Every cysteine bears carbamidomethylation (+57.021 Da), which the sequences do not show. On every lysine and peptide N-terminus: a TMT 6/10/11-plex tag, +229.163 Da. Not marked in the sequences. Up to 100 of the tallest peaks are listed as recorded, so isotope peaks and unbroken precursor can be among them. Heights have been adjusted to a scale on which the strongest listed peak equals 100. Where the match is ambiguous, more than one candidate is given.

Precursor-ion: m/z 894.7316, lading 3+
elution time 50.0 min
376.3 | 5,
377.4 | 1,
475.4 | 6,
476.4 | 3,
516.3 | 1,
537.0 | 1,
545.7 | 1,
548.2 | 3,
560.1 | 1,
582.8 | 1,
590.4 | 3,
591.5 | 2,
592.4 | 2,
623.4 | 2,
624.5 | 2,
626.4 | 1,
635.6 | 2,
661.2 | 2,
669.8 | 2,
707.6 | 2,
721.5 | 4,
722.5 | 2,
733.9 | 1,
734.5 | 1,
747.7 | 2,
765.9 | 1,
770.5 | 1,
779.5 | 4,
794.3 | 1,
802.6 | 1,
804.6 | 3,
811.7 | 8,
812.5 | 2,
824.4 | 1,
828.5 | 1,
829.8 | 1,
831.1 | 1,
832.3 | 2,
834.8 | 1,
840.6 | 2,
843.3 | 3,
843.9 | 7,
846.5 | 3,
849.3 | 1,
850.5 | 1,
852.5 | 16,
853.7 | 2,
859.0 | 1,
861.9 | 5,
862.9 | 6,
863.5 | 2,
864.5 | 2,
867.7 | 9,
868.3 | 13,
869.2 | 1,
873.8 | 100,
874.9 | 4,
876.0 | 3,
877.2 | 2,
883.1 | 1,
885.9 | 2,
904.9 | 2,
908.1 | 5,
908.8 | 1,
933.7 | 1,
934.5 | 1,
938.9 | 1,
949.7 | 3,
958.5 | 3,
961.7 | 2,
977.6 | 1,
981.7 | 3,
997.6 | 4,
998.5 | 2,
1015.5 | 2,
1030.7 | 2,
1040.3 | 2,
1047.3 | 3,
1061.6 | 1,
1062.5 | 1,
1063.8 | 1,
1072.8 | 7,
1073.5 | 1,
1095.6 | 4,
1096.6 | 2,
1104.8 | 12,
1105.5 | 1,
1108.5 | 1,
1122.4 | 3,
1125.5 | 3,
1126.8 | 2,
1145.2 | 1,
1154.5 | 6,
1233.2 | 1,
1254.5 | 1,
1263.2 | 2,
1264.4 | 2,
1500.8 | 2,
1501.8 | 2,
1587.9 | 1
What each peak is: 376.3: y1; 475.4: y2; 590.4: y3; 721.5: y4; 997.6: y6; 1125.5: y7; 862.9: y12²⁺; 623.4: b3; 958.5: b6; 635.6: b9²⁺; 779.5: b11²⁺; 843.3: b12²⁺; 908.1: b13²⁺; 981.7: b14²⁺; 1104.8: b16²⁺; 377.4: y1 isotope; 722.5: y4 isotope; 998.5: y6 isotope
Ranking:
  TYEGMM(+15.99)HSSCQQEM(+15.99)MDVK (moderate)
  TYEGM(+15.99)MHSSCQQEM(+15.99)MDVK (very low)
  TYEGMM(+15.99)HSSCQQEMM(+15.99)DVK (very low)
The doubt is over which residue is modified.
Taxon: Homo sapiens
Precursor neutral mass: 2681.173 Da

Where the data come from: Sample: Homo sapiens. Conditions of this sample: run type: fraction series; strain: Jurkat; material: cells; health: T-cell acute lymphoblastic leukemia cell line; time: 4 hours; tmt channels: vehicle (DMSO) x3, ALV1 1 µM, ALV2 1 µM; fraction: 19. Protein cleavage by trypsin. Instrument: Orbitrap Fusion Lumos, CID. Low-resolution MS/MS; allow 0.5 m/z on fragment masses.